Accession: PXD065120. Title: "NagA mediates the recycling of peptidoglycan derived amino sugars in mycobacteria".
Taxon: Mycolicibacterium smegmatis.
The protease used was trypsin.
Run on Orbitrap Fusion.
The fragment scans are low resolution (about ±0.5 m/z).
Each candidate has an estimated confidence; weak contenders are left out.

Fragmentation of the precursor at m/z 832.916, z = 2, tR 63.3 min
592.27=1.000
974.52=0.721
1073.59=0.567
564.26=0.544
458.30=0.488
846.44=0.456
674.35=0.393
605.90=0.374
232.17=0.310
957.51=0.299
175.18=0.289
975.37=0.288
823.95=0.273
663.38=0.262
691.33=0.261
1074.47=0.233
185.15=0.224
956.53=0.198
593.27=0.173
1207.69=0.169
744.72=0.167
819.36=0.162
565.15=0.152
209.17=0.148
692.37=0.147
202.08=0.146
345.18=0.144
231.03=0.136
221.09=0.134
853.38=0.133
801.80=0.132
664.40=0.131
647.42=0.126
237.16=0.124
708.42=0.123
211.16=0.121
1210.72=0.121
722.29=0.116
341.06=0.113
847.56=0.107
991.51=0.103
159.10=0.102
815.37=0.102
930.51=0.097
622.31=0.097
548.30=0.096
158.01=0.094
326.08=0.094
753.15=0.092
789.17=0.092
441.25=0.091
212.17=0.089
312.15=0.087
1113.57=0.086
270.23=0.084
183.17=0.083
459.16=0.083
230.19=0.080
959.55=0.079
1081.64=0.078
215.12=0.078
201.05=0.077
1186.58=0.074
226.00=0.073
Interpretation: [Gln->pyro-Glu]-QLTEHVQGDTDLIGR (confident, 99%)
Calculated monoisotopic mass: 1663.8166 Da | Share of listed intensity explained: 65% | Cleavages seen: 10 of 14 | Protein: Iron-dependent repressor IdeR (ideR, I7G7B5) | Protein positions: 169-183 | Taxon: Mycolicibacterium smegmatis | Neutral mass: 1663.817 Da | Stretches of unproven order: Q1-T3, G8-D9, T10-D11
Fragment annotation:
* 175.18 = y1
* 232.17 = y2
* 345.18 = y3
* 458.30 = y4
* 674.35 = y6
* 846.44 = y8
* 974.52 = y9
* 1073.59 = y10
* 1210.72 = y11
* 605.90 = y11^2+
* 326.08 = b3
* 592.27 = b5
* 691.33 = b6
* 819.36 = b7
* 991.51 = b9
* 215.12 = y2-NH3
* 441.25 = y4-NH3
* 956.53 = y9-H2O
* 957.51 = y9-NH3
* 564.26 = a5
* 663.38 = a6
* 823.95 = p-H2O^2+
* 459.16 = y4 M+1
* 593.27 = b5 M+1
* 692.37 = b6 M+1
* 847.56 = y8 M+1
* 975.37 = y9 M+1